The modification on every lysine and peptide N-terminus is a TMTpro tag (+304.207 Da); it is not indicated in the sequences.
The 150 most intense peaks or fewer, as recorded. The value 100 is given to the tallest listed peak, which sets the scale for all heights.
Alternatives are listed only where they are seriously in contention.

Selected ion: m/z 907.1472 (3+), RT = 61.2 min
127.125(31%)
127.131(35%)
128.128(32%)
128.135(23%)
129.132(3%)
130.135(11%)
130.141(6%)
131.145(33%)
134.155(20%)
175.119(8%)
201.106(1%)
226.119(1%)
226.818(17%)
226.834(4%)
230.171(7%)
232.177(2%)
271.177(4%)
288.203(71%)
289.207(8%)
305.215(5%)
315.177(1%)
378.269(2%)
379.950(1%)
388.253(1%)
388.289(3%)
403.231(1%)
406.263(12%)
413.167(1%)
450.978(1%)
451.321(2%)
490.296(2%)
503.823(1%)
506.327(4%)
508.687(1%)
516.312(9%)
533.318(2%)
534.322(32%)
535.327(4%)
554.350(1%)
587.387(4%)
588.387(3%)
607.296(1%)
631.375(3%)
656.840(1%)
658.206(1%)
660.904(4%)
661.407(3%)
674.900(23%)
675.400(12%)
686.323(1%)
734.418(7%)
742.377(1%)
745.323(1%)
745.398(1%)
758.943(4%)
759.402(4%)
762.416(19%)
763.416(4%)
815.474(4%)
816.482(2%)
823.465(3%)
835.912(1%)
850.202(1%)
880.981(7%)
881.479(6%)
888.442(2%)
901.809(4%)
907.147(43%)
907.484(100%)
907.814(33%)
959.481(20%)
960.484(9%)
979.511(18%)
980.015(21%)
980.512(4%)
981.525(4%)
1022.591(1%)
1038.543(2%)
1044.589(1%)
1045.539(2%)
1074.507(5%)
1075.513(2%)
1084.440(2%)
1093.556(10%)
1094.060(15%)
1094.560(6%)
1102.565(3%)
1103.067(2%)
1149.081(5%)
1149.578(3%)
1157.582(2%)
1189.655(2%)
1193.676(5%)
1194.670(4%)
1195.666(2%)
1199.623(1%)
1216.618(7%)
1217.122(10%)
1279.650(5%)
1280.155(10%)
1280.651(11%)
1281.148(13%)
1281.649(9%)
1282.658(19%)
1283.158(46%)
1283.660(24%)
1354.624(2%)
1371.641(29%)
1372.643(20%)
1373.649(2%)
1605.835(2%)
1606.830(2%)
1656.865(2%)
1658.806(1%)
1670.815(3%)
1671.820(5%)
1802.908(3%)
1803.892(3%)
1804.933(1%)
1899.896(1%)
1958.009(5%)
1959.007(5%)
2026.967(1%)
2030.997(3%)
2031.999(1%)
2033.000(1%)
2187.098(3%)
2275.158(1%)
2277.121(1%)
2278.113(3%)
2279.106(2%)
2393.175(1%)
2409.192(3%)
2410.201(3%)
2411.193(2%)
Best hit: TQPMPGKPAEDAENELDIR - 0.99
Calculated mass: 2718.4144 Da | Precursor mass error: +2.0 ppm | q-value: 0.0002 | Residues whose order the peaks leave open: P5-K7, P8-A9, N14-E15
Fragment matches: 127.125 (reporter ion); 127.131 (reporter ion); 128.128 (reporter ion); 128.135 (reporter ion); 129.132 (reporter ion); 130.135 (reporter ion); 130.141 (reporter ion); 131.145 (reporter ion); 134.155 (reporter ion); 175.119 (y_1+); 226.119 (internal QP); 271.177 (y_2-NH3+); 288.203 (y_2+); 289.207 (y_2+ isotope); 305.215 (cleaved tag); 378.269 (a_1+); 403.231 (y_3+); 406.263 (b_1+); 413.167 (internal PAED); 506.327 (a_2+); 516.312 (y_4+); 534.322 (b_2+); 535.327 (b_2+ isotope); 587.387 (internal PGK); 588.387 (internal PGK isotope); 631.375 (b_3+); 674.900 (b_7++); 675.400 (b_7++ isotope); 686.323 (y_12++); 734.418 (a_4+); 742.377 (y_6-NH3+); 758.943 (b_9++); 759.402 (y_6+); 762.416 (b_4+); 763.416 (b_4+ isotope); 815.474 (internal PMPGK); 816.482 (internal PMPGK isotope); 823.465 (b_10++); 880.981 (b_11++); 881.479 (b_11++ isotope); 888.442 (y_7+); 907.147 (parent+++); 907.484 (parent+++ isotope); 907.814 (parent+++ 2nd isotope); 959.481 (y_8+); 960.484 (y_8+ isotope); 979.511 (y_15++); 980.015 (y_15++ isotope); 980.512 (y_15++ 2nd isotope); 1074.507 (y_9+); 1075.513 (y_9+ isotope); 1093.556 (y_17++); 1094.060 (y_17++ isotope); 1094.560 (y_17++ 2nd isotope); 1102.565 (b_15++); 1103.067 (b_15++ isotope); 1149.081 (y_18-NH3++); 1149.578 (y_18-NH3++ isotope); 1157.582 (y_18++); 1216.618 (b_17++); 1217.122 (b_17++ isotope); 1354.624 (y_12-NH3+); 1371.641 (y_12+); 1372.643 (y_12+ isotope); 1373.649 (y_12+ 2nd isotope); 1958.009 (y_15+); 1959.007 (y_15+ isotope); 2187.098 (b_15-NH3+)

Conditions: enzyme=trypsin. Instrument used: Orbitrap Fusion Lumos.